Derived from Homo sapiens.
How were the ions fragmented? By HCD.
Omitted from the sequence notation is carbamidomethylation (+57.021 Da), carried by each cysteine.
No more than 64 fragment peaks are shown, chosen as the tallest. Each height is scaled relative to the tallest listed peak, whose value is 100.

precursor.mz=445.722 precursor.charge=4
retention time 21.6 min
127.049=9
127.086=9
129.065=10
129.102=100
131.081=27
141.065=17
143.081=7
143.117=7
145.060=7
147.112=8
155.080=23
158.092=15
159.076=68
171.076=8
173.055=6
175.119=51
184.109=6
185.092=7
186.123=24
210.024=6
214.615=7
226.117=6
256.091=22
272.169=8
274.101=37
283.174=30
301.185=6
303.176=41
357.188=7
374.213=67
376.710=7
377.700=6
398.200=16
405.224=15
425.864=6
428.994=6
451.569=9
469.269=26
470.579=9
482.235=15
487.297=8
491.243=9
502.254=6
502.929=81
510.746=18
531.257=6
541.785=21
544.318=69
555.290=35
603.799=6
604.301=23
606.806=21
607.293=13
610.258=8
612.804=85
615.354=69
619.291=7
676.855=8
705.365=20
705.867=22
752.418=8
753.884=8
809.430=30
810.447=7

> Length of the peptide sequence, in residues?
It has 19 residues.

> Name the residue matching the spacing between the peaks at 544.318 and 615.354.
The residue matching the gap of 71.036 is alanine (A), residue mass 71.037.

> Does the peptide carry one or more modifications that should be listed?
Yes, the following: deamidation on N7.

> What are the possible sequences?
TGDPGKN[Deamidated]GDKGHAGLAGAR (99%)

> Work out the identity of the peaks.
y1 at 175.12, y3 at 303.18, y4 at 374.21, y5 at 487.30, y6 at 544.32, y7 at 615.35, y8 at 752.42, y8(2+) at 376.71, y9 at 809.43, y9(2+) at 405.22, y10(2+) at 469.27, y12(2+) at 555.29, y13(2+) at 612.80, y14(2+) at 676.86, y14(3+) at 451.57, y15(2+) at 705.37, y15(3+) at 470.58, y16(2+) at 753.88, y16(3+) at 502.93, b2 at 159.08, b3 at 274.10, y1-17 at 158.09, y4-17 at 357.19, y13-18(2+) at 603.80, y13-17(2+) at 604.30, b2-18 at 141.07, b3-18 at 256.09, a2 at 131.08, int. PG-28 at 127.09, int. AG at 129.07, int. GD-28 at 145.06, int. PG at 155.08, int. GD at 173.06, int. GK at 186.12, int. PGK at 283.17, int. DPGK at 398.20, y15(2+) M+1 at 705.87

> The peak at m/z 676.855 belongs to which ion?
m/z 676.855 is y14(2+): the last 14 residues (KNGDKGHAGLAGAR), charge 2+.